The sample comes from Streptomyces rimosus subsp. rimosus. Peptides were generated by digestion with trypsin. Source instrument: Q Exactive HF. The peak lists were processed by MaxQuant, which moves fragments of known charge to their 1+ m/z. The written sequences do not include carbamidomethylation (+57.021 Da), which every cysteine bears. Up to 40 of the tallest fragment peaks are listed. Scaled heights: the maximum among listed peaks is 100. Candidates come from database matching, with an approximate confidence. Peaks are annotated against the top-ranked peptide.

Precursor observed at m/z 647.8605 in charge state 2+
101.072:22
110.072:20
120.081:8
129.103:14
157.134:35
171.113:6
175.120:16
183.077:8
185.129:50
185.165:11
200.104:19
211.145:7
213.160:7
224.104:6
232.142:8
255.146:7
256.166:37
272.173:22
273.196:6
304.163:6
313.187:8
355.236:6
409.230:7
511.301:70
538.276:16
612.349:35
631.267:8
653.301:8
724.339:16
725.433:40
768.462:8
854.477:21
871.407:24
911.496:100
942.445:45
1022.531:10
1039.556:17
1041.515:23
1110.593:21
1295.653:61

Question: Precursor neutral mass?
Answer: With 1.00728 as the proton mass, (m/z − 1.00728) × 2 = 1293.706 Da.

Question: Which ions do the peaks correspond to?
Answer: Q immonium = 101.072, a2 = 157.134, y1 = 175.120, b2 = 185.129, AQ internal = 200.104, y2-NH3 = 255.146, b3 = 256.166, y2 = 272.173, LAQ internal = 313.187, y5 = 511.301, y6 = 612.349, y7 = 725.433, y8 = 854.477, y9 = 911.496, y10-NH3 = 1022.531, y10 = 1039.556, y11 = 1110.593

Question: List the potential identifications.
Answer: ALAQGELTPAAPR (very strong, 99%)

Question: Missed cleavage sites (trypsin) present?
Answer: None present.

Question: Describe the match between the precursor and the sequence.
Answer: m/z (calc) = 647.8593; error = +1.8 ppm.